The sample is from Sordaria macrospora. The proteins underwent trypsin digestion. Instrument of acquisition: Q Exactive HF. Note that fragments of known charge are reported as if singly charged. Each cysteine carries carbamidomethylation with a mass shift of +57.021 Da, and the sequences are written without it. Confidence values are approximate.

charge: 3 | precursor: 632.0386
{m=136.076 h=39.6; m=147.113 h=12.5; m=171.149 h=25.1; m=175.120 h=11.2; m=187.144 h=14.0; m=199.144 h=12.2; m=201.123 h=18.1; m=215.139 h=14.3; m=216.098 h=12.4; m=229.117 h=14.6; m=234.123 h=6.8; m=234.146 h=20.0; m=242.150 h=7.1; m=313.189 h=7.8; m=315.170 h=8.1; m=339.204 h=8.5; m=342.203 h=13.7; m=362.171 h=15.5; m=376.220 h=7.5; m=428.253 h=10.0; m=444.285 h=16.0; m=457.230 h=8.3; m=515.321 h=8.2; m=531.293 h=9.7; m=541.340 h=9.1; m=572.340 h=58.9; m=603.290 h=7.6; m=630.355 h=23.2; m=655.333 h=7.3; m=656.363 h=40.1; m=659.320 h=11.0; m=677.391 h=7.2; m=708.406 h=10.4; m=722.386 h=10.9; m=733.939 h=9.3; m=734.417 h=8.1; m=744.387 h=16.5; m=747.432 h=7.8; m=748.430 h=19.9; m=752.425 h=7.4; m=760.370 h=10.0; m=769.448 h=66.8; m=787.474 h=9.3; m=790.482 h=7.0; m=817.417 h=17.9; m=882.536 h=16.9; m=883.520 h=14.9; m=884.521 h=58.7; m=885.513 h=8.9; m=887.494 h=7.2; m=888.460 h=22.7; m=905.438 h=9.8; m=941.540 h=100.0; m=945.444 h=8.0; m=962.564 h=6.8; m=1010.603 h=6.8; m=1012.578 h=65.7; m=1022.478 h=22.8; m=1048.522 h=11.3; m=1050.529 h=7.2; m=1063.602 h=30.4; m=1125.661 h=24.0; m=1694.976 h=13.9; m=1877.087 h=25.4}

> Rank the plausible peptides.
1. KADILDILAGPSKPVAASK, probability 99%

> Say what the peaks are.
y1 +K = 147.11, y2 +S = 234.15, y4 +AA = 376.22, y6 +PV = 572.34, y8 +SK = 787.47, y9 +P = 884.52, y10 +G = 941.54, y11 +A = 1012.58, y12 +L = 1125.66, y14++ +DI = 677.39, y15++ +L = 733.94, y16++ +I = 790.48, y17 +D = 1694.98, y18++ +A = 883.52, b3 +KAD = 315.17, b4 +I = 428.25, b5 +L = 541.34, b6 +D = 656.36, b7 +I = 769.45, b8 +L = 882.54, b10 +AG = 1010.60, y7-NH3++ = 342.20, b7-NH3 = 752.43, DI-CO internal = 201.12, DI internal = 229.12, LAG internal = 242.15, PSK internal = 313.19, LAGP internal = 339.20, DILD internal = 457.23

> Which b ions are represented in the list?
b3, b4, b5, b6, b7, b8 and b10.